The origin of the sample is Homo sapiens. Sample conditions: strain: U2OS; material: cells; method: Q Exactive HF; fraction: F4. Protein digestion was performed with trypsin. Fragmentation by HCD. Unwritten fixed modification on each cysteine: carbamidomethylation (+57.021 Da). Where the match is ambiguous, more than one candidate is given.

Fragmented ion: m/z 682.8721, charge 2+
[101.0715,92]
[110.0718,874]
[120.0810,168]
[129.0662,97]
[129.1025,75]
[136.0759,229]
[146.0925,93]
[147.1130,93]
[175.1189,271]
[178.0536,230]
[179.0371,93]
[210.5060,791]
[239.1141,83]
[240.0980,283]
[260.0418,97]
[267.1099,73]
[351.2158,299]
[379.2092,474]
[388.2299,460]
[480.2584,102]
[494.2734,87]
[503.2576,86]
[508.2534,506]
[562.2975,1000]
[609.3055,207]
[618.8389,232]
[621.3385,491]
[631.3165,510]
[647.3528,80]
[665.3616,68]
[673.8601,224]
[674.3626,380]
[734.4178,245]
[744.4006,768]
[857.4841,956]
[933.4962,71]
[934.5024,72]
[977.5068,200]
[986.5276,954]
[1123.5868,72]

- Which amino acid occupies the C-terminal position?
  Arginine, i.e. R.

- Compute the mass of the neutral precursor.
  In daltons, 1363.730, from (m/z − 1.00728) × 2.

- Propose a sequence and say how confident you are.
  AGLHELIQDAAAR, probability 99%

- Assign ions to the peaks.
  175.1189 y(1)
388.2299 y(4)
503.2576 y(5)
631.3165 y(6)
744.4006 y(7)
857.4841 y(8)
986.5276 y(9)
1123.5868 y(10)
562.2975 y(10)^2
618.8389 y(11)^2
647.3528 y(12)^2
129.0662 b(2)
379.2092 b(4)
508.2534 b(5)
621.3385 b(6)
734.4178 b(7)
977.5068 b(9)
101.0715 a(2)
351.2158 a(4)
480.2584 a(5)
673.8601 precursor-H2O^2
239.1141 int(HE-CO)
267.1099 int(HE)
110.0718 imm. H

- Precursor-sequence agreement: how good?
  The calculated value is m/z 682.8677, and the resulting error is +6.5 ppm.

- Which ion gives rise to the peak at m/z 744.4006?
  At m/z 744.4006 the ion is y(7), which denotes the last 7 residues (IQDAAAR), charge 1+.